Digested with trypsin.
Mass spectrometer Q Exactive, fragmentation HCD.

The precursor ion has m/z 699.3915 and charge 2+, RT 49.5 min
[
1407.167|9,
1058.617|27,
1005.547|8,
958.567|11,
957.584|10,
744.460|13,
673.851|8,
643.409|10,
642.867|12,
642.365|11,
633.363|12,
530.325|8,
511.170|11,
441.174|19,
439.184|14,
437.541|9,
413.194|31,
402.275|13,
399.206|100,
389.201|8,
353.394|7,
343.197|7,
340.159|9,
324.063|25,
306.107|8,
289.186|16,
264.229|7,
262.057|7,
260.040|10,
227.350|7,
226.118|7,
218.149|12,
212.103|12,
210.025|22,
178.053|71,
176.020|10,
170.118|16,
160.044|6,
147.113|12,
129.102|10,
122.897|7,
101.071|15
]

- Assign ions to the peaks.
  {"y1": 147.113, "y2": 218.149, "y3": 289.186, "y4": 402.275, "y5": 530.325, "y6": 643.409, "y9": 957.584, "y10": 1058.617, "y12(2+)": 642.365, "b2": 212.103, "b3": 340.159, "y1-H2O": 129.102, "y12-H2O(2+)": 633.363, "Q immonium": 101.071, "y12(2+) isotope": 642.867}

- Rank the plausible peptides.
  NPQTGKEIQIAAK
Probability: 0.99

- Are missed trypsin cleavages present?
  The chain stayed uncut after K6, which makes 1.

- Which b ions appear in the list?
  b2 and b3.